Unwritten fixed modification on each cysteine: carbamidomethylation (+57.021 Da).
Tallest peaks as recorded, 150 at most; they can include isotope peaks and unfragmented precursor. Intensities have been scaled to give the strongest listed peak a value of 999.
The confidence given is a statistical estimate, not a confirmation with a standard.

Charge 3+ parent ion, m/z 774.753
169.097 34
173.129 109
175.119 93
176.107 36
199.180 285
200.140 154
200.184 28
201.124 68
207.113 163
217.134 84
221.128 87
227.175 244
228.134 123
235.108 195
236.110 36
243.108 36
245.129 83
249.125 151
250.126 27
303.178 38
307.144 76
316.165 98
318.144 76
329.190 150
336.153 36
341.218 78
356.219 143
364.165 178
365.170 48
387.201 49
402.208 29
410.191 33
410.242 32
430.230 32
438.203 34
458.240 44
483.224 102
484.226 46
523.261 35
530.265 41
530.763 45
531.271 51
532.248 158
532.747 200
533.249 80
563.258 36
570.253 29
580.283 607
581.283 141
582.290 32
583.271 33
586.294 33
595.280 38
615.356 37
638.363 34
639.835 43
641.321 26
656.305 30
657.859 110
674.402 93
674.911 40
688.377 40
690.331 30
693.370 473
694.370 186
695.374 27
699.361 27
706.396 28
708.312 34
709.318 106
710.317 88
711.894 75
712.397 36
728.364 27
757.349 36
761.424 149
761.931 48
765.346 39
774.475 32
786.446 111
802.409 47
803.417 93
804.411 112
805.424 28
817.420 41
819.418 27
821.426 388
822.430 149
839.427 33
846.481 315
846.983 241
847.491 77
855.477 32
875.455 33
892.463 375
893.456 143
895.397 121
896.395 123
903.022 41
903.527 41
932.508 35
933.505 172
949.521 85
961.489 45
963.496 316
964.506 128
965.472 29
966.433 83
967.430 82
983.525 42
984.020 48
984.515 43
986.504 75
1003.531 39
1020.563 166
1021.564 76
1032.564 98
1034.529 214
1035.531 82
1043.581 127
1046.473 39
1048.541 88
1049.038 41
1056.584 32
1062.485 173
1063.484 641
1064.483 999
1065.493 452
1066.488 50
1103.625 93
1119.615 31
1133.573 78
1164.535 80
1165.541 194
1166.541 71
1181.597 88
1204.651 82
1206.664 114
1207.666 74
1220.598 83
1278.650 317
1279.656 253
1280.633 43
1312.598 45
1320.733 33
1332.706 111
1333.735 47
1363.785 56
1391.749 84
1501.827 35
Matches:
1. LLEFNQGKLPFAAAQIGNSFR at M+1 - very likely, 90%
Modified residues: none
Formula: C107H165N29O29
Theoretical neutral mass: 2320.2328 Da
Backbone bonds with an ion: 14 of 20
Protein match: Glycine--tRNA ligase (GARS1, P41250)
Position in protein: 311-331
Species: Homo sapiens
Observed mass: 2321.237 Da (M+1 peak)
Order not fixed by the main ion series: F4-G7, N18-F20
Fragment assignments:
y1 175.12
y4 523.26
y5 580.28
y6 693.37
y7 821.43
y8 892.46
y9 963.50
y10 1034.53
y11 1181.60
y12 1278.65
y12^2+ 639.84
y13 1391.75
y18^2+ 983.53
b2 227.18
b3 356.22
b7 802.41
b9 1043.58
y5-17 563.26
y7-18 803.42
y7-17 804.41
y7-18^2+ 402.21
y14-18 1501.83
b6-17 728.36
b13-18^2+ 706.40
a2 199.18
internal PFA 316.17
internal PFAA 387.20
internal PFAAA 458.24
internal PFAAAQ 586.29
a2 M+1 200.18
y5 M+1 581.28
y5 M+2 582.29
y6 M+1 694.37
y6 M+2 695.37
y7 M+1 822.43
y9 M+1 964.51
y18^2+ M+1 984.02
y18^2+ M+2 984.52
y10 M+1 1035.53
y12 M+1 1279.66

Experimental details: The biological material was derived from Homo sapiens. Sample conditions: run type: fraction series; strain: MHCC97H; material: cells; health: hepatocellular carcinoma; method: Q Exactive, data-dependent LC-MS/MS; fraction: fraction 20. Fragmentation | HCD.